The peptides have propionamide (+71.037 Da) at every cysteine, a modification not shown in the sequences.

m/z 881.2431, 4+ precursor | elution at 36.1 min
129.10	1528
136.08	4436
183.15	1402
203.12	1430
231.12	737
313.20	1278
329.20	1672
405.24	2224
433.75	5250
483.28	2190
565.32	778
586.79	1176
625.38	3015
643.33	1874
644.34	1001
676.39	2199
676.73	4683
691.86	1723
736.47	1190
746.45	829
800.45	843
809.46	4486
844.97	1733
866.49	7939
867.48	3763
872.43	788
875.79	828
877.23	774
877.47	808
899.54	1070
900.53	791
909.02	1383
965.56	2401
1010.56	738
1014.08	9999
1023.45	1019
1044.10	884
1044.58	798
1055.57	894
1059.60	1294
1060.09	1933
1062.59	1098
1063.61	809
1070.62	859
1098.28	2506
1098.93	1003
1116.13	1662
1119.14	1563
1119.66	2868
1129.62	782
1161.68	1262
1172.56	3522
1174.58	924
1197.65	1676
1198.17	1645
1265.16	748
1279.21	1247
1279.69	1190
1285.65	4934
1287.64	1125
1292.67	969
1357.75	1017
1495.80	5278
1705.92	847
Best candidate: MVELLDRGEELPIPIKGQVIYYVGPSPAKPGR
Match probability: 90%
Modified residues: none
Chemical formula: C161H261N41O45S
Theoretical neutral mass: 3520.9116 Da
Error: +9.0 ppm
Matched intensity: 68%
Bonds covered: 15 of 31
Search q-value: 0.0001
Protein match: Fumarate hydratase subunit beta (SAMN02745219_00423, A0A1M6BK65)
Location: 41-72
Assignments: 1014.08 is y19(2+), 866.49 is y9, 1495.80 is b13, 433.75 is y9(2+), 1285.65 is b11, 676.73 is y19(3+) 13C, 809.46 is y8, 136.08 is imm(Y), 1172.56 is b10, 625.38 is y6, 965.56 is y10, 405.24 is y8(2+), 676.39 is y19(3+), 483.28 is y10(2+), 643.33 is b11(2+), 844.97 is y16(2+), 691.86 is b12(2+), 1197.65 is b21(2+), 329.20 is y3, 1116.13 is b20(2+), 1119.14 is y21(2+), 203.12 is a2, 909.02 is y17(2+), 1059.60 is b19(2+), 313.20 is y6(2+), 1279.21 is b22(2+), 586.79 is b10(2+), 1070.62 is y20(2+), 1705.92 is b15, 746.45 is y21(3+), 231.12 is b2

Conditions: This one is from Desulfofundulus sp. TPOSR. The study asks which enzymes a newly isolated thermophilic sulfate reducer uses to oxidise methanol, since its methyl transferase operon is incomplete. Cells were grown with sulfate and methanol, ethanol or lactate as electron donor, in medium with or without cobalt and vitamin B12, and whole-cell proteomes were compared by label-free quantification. Sample conditions: strain: TPOSR (DSM 110707); genome: GCF_011393055.1; material: cells; treatment: lactate (20 mM) as electron donor; time: mid-exponential phase. Protease: trypsin. Note that the data were acquired on Orbitrap Exploris 480 with HCD fragmentation.